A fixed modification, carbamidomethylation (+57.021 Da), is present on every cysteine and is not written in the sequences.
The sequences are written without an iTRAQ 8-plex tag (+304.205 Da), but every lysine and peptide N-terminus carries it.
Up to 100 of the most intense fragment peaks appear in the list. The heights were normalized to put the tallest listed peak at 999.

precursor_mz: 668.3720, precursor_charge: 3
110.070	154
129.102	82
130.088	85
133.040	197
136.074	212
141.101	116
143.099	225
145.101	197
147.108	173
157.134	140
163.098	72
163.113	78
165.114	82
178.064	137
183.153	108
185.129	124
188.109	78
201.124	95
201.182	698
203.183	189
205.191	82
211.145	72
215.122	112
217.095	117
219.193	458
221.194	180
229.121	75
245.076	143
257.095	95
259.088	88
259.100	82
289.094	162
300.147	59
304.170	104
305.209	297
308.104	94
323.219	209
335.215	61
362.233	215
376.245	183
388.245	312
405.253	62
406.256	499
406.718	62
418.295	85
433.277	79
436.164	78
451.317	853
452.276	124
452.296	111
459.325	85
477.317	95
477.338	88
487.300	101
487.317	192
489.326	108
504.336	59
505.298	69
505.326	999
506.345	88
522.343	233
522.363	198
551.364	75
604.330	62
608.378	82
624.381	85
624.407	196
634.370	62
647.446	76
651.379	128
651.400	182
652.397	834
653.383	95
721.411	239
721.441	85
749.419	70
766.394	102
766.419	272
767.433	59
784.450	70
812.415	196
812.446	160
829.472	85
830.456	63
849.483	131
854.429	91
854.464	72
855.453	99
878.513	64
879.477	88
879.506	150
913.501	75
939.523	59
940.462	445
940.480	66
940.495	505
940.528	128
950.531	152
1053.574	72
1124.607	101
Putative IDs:
1) TVFCQIALDEAK: 99%
Modified residues: only the fixed ones
Formula: C75[13C]14H147N21[15N]2O26S
Monoisotopic mass: 2002.1019 Da
Error: -3.8 ppm
Backbone bonds with an ion: 11 of 11
Precursor neutral mass: 2002.094 Da
Order not fixed by the main ion series: none
Peak labels:
305.209	tag ion
406.256	b1
436.164	internal FCQ
451.317	y1
477.338	a2
487.317	b2-H2O
505.326	b2
522.363	y2
624.407	a3
634.370	y3-NH3
651.400	y3
652.397	b3
766.419	y4
812.415	b4
879.506	y5
940.480	b5
950.531	y6
1053.574	b6
1124.607	b7

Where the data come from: Sample source (organism): Arachis hypogaea. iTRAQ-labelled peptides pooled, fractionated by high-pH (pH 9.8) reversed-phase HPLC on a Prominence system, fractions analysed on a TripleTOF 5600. Experimental condition: run type: fraction series; material: shell; extract: high-pH reversed-phase peptide fraction; itraq channels: mixed treatment conditions. Proteolytic enzyme: trypsin. Instrument | TripleTOF 5600.